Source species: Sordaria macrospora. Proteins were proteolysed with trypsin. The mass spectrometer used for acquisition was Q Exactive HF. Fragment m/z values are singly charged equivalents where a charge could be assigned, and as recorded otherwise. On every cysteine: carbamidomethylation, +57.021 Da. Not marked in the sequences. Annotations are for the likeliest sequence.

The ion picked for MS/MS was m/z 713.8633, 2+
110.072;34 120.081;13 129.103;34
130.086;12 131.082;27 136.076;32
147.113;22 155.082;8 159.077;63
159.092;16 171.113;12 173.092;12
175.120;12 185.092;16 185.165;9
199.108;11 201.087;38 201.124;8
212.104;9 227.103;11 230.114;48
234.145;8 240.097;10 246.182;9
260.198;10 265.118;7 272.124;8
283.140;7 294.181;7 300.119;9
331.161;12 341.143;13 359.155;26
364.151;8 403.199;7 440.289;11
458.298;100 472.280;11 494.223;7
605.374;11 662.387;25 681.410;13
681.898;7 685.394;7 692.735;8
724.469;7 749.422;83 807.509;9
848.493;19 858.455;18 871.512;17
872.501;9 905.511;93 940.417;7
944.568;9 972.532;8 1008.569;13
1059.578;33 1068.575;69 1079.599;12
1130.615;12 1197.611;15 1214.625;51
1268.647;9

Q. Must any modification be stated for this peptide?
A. No modifications to list.

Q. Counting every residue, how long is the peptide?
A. 14 amino acid residues.

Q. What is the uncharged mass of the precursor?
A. Using (m/z − 1.00728) × 2, the mass is 1425.712 Da.

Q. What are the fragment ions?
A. F immonium at 120.081, y1-18 at 129.103, y1-17 at 130.086, a2 at 131.082, Y immonium at 136.076, y1 at 147.113, b2 at 159.077, internal-PT-28 at 171.113, internal-AE-28 at 173.092, internal-PT at 199.108, internal-AE at 201.087, b3-18 at 212.104, b3 at 230.114, y2 at 260.198, internal-AAE at 272.124, a4 at 331.161, b4-18 at 341.143, b4 at 359.155, internal-AEY at 364.151, internal-GFPT at 403.199, y4-18 at 440.289, y4 at 458.298, y6 at 662.387, y7 at 749.422, y8 at 848.493, y9 at 905.511, y10 at 1068.575, y11 at 1197.611, y12 at 1268.647

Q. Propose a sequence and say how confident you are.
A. SAAEYGVSGFPTIK - 0.99

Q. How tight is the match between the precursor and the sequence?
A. By calculation the m/z is 713.8643, which means an error of -1.4 ppm.

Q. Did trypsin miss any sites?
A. None.